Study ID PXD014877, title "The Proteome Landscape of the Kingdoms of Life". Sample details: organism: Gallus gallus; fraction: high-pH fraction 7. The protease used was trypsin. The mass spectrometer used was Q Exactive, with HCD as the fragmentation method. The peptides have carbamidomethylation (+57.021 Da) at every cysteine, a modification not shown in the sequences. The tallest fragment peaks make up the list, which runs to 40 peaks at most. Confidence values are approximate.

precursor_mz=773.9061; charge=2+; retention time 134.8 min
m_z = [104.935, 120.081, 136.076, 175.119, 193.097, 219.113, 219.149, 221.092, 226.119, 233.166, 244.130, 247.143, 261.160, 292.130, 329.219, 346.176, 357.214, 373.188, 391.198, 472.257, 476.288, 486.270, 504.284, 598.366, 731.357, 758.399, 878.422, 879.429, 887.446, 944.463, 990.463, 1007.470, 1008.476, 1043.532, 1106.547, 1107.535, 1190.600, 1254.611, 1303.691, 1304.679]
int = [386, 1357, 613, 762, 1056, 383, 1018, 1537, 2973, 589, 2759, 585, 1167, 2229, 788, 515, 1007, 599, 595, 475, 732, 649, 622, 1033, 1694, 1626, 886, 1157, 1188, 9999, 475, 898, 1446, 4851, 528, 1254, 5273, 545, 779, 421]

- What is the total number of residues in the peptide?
  The peptide has 15 residues.

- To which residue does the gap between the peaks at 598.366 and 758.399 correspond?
  The residue matching the gap of 160.033 is cysteine (C) with carbamidomethylation, residue mass 160.031.

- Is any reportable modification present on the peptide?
  No modifications to list.

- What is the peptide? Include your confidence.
  GSVIFVGECGGPVLR - very strong, 99%

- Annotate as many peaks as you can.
  immonium F (120.081), y(1)+ (175.119), int. FV-CO (219.149), b(3)-H2O+ (226.119), int. IF-CO (233.166), b(3)+ (244.130), int. FV (247.143), int. IF (261.160), a(4)+ (329.219), b(4)+ (357.214), a(5)+ (476.288), b(5)-H2O+ (486.270), b(5)+ (504.284), y(6)+ (598.366), y(7)+ (758.399), y(8)+ (887.446), y(9)+ (944.463), y(10)+ (1043.532), y(11)+ (1190.600), y(12)+ (1303.691)
Probable co-eluting peptide: GYAFVEFPTAEDAK, 2+, precursor 772.87. Ions: b(2)+ (221.092), b(3)+ (292.130), y(7)+ (731.357), y(8)+ (878.422), y(9)+ (1007.470)